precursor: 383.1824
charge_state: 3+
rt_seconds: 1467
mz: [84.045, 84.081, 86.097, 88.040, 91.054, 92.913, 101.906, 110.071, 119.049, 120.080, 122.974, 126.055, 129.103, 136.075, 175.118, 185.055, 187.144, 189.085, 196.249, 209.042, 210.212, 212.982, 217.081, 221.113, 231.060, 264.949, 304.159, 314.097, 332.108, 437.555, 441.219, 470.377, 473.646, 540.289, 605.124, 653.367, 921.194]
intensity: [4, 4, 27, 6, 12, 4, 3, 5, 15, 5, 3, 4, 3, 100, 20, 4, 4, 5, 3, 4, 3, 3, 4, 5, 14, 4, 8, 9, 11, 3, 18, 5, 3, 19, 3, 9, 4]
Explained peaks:
y1 175.118
y2 304.159
y3 441.219
y3^2+ 221.113
y4 540.289
y5 653.367
internal DT-28 189.085
internal DT 217.081
internal DD 231.060
internal DDT-18 314.097
internal DDT 332.108
immonium E-18 84.045
immonium L/I 86.097
immonium D 88.040
immonium H 110.071
immonium Y 136.075
Proposed peptide: YDDTLVHER
Reliability: 99%
PTMs: none
Bonds covered: 5 of 8
Protein match: Lipopolysaccharide core biosynthesis glycosyltransferase WaaE (waaE, A0A0K2GH34)
Residues: 141-149
Measured neutral mass: 1146.525 Da

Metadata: Species sampled: Nitrospira moscoviensis. Sample details: run type: fraction series; strain: M-1; genome: NZ_CP011801.1; material: cells; medium: NOB mineral salts medium with nitrite; setting: membrane bioreactor, steady state; extract: soluble protein fraction, high pH reversed-phase fractionated; fraction: high pH fraction 1. The proteins had been digested by trypsin. Source instrument: Q Exactive.